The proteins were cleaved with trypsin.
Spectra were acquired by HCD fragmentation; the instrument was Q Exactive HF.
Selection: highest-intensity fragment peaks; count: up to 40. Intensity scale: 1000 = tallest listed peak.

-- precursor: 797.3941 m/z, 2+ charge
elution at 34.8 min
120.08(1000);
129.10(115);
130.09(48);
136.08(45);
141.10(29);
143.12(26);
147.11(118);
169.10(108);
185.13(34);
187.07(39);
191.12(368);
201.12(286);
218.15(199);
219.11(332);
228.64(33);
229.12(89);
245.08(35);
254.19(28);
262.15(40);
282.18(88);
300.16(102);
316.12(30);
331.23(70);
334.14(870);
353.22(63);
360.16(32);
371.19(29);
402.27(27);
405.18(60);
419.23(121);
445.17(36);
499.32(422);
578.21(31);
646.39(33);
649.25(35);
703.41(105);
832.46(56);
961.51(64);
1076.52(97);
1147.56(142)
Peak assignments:
mz,ion
147.11,y1+
218.15,y2+
331.23,y3+
402.27,y4+
499.32,y5+
646.39,y6+
703.41,y7+
832.46,y8+
961.51,y9+
1076.52,y10+
1147.56,y11+
219.11,b2+
334.14,b3+
129.10,y1-H2O+
130.09,y1-NH3+
201.12,y2-NH3+
191.12,a2+
141.10,int. PA-CO
169.10,int. PA
185.13,int. IA
187.07,int. AD
229.12,int. DI
245.08,int. DE
282.18,int. PAI
300.16,int. ADI
316.12,int. ADE
353.22,int. PAIA
371.19,int. ADIA
120.08,imm(F)
Proposed sequence: FADIADEEGFPAIAK
Assignment confidence: 99%
PTMs: none; Chemical formula: C73H108N16O24; Monoisotopic mass: 1592.7722 Da; Precursor mass error: +0.9 ppm; Cleavages seen: 13 of 14; Observed mass: 1592.774 Da; Residues the ladder does not order: F1-A2